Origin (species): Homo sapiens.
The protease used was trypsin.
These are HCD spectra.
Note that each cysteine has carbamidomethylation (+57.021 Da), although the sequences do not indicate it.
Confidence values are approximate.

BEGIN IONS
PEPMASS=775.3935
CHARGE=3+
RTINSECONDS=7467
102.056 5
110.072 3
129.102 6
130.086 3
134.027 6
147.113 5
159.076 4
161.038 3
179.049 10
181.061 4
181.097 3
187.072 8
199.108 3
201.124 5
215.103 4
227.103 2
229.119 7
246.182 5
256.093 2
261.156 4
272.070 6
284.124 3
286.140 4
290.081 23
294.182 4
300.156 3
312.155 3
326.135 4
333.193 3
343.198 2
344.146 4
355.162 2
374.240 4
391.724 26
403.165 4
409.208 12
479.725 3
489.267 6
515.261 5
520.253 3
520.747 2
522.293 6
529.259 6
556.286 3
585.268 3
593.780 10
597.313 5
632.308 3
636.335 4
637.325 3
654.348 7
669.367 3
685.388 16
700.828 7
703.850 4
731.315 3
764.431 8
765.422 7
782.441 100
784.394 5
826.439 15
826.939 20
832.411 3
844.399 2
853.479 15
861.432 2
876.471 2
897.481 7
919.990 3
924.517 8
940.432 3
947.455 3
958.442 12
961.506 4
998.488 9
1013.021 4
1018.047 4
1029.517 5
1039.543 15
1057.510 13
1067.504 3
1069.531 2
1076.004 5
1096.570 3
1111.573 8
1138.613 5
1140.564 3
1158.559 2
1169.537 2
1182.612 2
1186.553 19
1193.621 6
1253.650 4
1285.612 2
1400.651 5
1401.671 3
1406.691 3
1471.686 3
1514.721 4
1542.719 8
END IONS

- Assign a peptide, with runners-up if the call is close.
  CQ(deam)LGDRLNVEVDAAPPVDLNK (99%)

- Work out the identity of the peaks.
  102.056 is imm(E); 129.102 is y1-H2O; 130.086 is y1-NH3; 147.113 is y1; 159.076 is int DA-CO; 187.072 is int DA; 201.124 is int VE-CO; 215.103 is int VD; 229.119 is int VE; 261.156 is y2; 272.070 is b2-H2O; 286.140 is int LGD; 290.081 is b2; 294.182 is int PPV; 300.156 is int Q(deam)LG; 312.155 is int PVD; 326.135 is int EVD-H2O; 343.198 is y6²⁺; 344.146 is int EVD; 355.162 is int DAAP; 374.240 is y3; 391.724 is y7²⁺; 403.165 is b3; 409.208 is int PPVD; 479.725 is b8²⁺; 489.267 is y4; 520.253 is b9-H2O²⁺; 520.747 is b9-NH3²⁺; 522.293 is int PPVDL; 529.259 is b9²⁺; 585.268 is b10-NH3²⁺; 593.780 is b10²⁺; 636.335 is int PPVDLN; 685.388 is y6; 700.828 is b12²⁺; 731.315 is b6; 764.431 is y7-H2O; 765.422 is y7-NH3; 782.441 is y7; 844.399 is b7; 853.479 is y8; 924.517 is y9; 940.432 is b8-H2O; 958.442 is b8; 961.506 is y18²⁺; 1018.047 is y19²⁺; 1029.517 is a9; 1039.543 is y10; 1057.510 is b9; 1138.613 is y11; 1158.559 is a10; 1169.537 is b10-NH3; 1186.553 is b10; 1285.612 is b11; 1400.651 is b12; 1471.686 is b13; 1514.721 is a14; 1542.719 is b14

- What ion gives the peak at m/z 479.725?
  The peak at m/z 479.725 is assigned to b8²⁺, which represents the first 8 residues (CQLGDRLN), charge 2+.